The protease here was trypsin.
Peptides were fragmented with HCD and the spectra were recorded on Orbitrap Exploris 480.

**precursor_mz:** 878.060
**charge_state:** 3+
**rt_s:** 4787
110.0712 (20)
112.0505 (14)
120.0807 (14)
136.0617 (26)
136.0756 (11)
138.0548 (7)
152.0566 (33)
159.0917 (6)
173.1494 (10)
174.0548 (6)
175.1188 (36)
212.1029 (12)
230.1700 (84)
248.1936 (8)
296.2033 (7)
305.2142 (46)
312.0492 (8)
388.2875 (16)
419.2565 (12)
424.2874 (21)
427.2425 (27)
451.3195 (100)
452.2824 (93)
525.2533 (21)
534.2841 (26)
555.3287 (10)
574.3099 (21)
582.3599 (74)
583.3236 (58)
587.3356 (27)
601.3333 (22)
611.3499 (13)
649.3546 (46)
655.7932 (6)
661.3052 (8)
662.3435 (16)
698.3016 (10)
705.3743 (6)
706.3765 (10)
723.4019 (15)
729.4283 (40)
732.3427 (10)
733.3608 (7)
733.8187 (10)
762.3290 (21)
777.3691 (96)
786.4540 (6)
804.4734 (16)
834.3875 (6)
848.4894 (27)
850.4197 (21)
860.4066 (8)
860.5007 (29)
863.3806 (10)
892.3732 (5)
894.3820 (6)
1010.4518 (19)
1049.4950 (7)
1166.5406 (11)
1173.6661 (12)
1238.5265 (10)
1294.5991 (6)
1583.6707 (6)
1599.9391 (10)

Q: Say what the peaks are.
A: 175.1188 y1 +R, 661.3052 y5, 732.3427 y6 +A, 863.3806 y7 +M, 1010.4518 y8 +F, 1166.5406 y10 +GV, 1294.5991 y12 +GA, 1583.6707 y14 +EC(+57.02), 1049.4950 b6, 525.2533 b6 2+, 698.3016 b9 2+ +EC(+57.02)G, 733.8187 b10 2+ +A, 762.3290 b11 2+ +G, 733.3608 b3-NH3, 110.0712 Imm-H, 120.0807 Imm-F, 305.2142 intact tag

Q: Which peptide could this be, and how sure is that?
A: (+304.21)-REC(+57.02)PSDEC(+57.02)GAGVFMASHFDR
Conf.: 99%
Next best: none

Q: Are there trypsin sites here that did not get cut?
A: 1 missed: after R1.